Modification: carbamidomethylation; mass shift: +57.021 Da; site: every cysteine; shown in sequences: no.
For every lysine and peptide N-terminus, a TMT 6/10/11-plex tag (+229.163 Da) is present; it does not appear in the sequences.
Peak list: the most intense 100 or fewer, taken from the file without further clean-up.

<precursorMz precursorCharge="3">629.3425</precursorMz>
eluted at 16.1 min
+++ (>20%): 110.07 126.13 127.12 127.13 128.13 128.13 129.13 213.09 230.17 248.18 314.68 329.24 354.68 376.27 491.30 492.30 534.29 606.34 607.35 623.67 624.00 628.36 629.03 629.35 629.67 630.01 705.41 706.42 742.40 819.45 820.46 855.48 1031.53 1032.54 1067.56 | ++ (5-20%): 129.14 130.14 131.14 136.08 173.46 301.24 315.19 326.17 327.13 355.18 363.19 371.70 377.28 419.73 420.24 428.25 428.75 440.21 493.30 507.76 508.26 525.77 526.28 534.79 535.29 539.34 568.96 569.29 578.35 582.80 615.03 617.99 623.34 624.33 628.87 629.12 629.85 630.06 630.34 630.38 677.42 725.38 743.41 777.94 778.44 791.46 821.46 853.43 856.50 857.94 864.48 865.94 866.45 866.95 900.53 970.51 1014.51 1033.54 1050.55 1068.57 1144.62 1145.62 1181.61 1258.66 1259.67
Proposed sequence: VYNVNPDLNHDK
ID confidence: 99%
Mass error: -2.3 ppm | Cleavages seen: 10 of 11 | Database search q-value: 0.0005 | From protein: 1,3-beta-glucanosyltransferase (CTHT_0015980, G0S249) | Precursor neutral mass: 1885.006 Da | Order not fixed by the main ion series: Y2-N3
Peak assignments:
mz,ion
110.07,immonium H
126.13,reporter
127.12,reporter
127.13,reporter
128.13,reporter
128.13,reporter
129.13,reporter
129.14,reporter
130.14,reporter
131.14,reporter
136.08,immonium Y
213.09,int(PD)
230.17,tag ion
301.24,a1
314.68,y3²⁺
315.19,y3²⁺ 13C
326.17,int(PDL)
327.13,int(NPD)
329.24,b1
363.19,y4-NH3²⁺
371.70,y4²⁺
376.27,y1
377.28,y1 13C
419.73,y5-NH3²⁺
420.24,y5-NH3²⁺ 13C
428.25,y5²⁺
428.75,y5²⁺ 13C
440.21,int(NPDL)
491.30,y2
492.30,y2 13C
493.30,y2 13C2
525.77,y7-NH3²⁺
526.28,y7-NH3²⁺ 13C
534.29,y7²⁺
534.79,y7²⁺ 13C
535.29,y7²⁺ 13C2
578.35,a3
582.80,y8-NH3²⁺
606.34,b3
607.35,b3 13C
623.34,parent-H2O³⁺
623.67,parent-NH3³⁺
624.00,parent-NH3³⁺ 13C
624.33,parent-NH3³⁺ 13C2
677.42,a4
705.41,b4
706.42,b4 13C
725.38,y4-NH3
742.40,y4
743.41,y4 13C
791.46,a5
819.45,b5
820.46,b5 13C
821.46,b5 13C2
855.48,y5
970.51,y6
1014.51,b7-NH3
1031.53,b7
1032.54,b7 13C
1033.54,b7 13C2
1050.55,y7-NH3
1067.56,y7
1068.57,y7 13C
1144.62,b8
1145.62,b8 13C
1181.61,y8
1258.66,b9
1259.67,b9 13C

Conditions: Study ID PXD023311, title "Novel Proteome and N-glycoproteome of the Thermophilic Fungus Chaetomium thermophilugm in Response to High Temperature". Derived from Thermochaetoides thermophila. Sample conditions: strain: CGMCC 3.17990; material: mycelium; medium: CCM medium; time: 3 days growth; temperature: 30, 50 and 55 °C mixed in one TMT set; fraction: 16. Proteins were cut into peptides with trypsin. The spectra come from Q Exactive Plus, and fragmentation was by HCD.